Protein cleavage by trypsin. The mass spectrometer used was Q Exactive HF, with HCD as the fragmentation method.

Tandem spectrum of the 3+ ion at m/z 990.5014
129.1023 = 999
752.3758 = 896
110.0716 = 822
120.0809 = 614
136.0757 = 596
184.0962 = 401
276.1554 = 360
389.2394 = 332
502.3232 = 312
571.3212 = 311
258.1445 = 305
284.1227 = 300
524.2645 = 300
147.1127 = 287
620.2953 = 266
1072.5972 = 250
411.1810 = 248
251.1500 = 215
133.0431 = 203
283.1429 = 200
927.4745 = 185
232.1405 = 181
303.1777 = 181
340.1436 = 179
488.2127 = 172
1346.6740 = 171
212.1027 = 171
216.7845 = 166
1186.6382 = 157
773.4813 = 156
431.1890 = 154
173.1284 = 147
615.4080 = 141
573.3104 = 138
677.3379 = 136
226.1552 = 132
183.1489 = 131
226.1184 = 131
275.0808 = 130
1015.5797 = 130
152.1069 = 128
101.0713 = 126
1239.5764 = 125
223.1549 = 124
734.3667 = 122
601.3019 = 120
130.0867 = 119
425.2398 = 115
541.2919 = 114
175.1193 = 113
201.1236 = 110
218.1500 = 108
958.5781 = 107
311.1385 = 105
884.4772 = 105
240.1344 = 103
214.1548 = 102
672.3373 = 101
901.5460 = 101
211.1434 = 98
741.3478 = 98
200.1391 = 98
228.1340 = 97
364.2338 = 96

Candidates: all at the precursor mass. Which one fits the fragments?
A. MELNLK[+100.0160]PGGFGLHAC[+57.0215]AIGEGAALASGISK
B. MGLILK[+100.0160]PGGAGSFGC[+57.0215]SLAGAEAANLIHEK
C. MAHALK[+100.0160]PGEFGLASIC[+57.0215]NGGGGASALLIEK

C.

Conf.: 90%
Ion assignments: 110.0716 -> Imm-H, 120.0809 -> Imm-F, 129.1023 -> y1-H2O, 130.0867 -> y1-NH3, 133.0431 -> Imm-C(cam), 147.1127 -> y1, 173.1284 -> int(SI-CO), 201.1236 -> int(SI), 258.1445 -> y2-H2O, 275.0808 -> int(C[+57.0215]N), 276.1554 -> y2, 284.1227 -> int(PGE), 340.1436 -> b3, 389.2394 -> y3, 411.1810 -> b4, 431.1890 -> int(PGEF), 488.2127 -> int(PGEFG), 502.3232 -> y4, 524.2645 -> b5, 601.3019 -> int(PGEFGL), 615.4080 -> y5, 620.2953 -> b11^2, 734.3667 -> b6-H2O, 752.3758 -> b6, 773.4813 -> y7, 1015.5797 -> y11, 1072.5972 -> y12, 1186.6382 -> y13, 1239.5764 -> b11, 1346.6740 -> y14